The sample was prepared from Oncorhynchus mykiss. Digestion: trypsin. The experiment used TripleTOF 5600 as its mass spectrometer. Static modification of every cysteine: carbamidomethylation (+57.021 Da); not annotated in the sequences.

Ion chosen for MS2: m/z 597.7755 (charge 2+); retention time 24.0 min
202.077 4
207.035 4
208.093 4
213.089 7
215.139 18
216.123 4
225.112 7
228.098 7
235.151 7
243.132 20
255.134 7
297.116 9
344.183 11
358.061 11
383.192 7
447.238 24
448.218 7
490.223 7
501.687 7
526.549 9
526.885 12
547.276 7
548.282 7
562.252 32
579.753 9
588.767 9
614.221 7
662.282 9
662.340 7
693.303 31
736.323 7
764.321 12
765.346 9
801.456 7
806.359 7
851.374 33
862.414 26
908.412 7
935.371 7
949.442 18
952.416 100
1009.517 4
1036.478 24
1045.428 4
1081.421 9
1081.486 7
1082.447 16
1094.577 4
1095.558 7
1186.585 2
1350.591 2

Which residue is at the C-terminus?
Arginine, symbol R.

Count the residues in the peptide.
It has 11 residues.

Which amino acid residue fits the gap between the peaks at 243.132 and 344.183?
Spacing 101.051 -> threonine (T), residue mass 101.048.

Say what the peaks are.
m/z 447.24: y4
m/z 562.25: y5 +D
m/z 693.30: y6 +M
m/z 764.32: y7 +A
m/z 851.37: y8 +S
m/z 952.42: y9 +T
m/z 243.13: b2 +IE
m/z 344.18: b3 +T
m/z 935.37: y9-NH3
m/z 215.14: a2
m/z 588.77: parent-H2O²⁺

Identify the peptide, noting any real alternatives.
IETSAMDGTNR 99%

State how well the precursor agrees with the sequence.
The computed m/z is 597.7746; the error is therefore +1.5 ppm.